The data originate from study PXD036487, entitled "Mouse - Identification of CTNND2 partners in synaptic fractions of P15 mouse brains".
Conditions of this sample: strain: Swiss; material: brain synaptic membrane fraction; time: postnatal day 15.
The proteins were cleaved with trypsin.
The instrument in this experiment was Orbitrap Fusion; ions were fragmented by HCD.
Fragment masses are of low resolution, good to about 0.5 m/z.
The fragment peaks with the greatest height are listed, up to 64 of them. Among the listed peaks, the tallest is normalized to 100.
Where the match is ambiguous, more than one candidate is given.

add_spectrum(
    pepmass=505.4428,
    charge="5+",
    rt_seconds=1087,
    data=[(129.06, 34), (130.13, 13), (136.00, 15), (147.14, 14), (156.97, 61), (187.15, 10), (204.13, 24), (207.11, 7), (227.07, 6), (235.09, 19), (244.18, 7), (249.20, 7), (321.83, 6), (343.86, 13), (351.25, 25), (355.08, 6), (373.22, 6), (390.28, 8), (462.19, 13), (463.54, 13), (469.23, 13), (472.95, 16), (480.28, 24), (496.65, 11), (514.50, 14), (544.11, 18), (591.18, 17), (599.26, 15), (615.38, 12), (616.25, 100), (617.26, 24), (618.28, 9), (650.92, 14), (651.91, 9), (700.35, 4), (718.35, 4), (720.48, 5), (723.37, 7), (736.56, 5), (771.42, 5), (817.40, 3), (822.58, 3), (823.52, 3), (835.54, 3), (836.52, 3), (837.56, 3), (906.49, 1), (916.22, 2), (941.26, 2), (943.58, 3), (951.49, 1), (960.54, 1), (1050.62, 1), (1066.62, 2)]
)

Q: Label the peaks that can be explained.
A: 129.06: a1 or y1-H2O | 147.14: y1 | 187.15: y2-NH3 or b3^2 | 204.13: y2 | 351.25: y3 | 373.22: b3 | 462.19: y4-H2O | 469.23: b8^2 | 480.28: y4 | 599.26: b5-NH3 | 616.25: b5 | 617.26: b5 iso1 | 723.37: y6 | 771.42: b13-H2O^2 | 1050.62: b9

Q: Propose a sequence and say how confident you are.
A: RESQDPHSIHDKELQDQEFGK
Estimated probability: 99%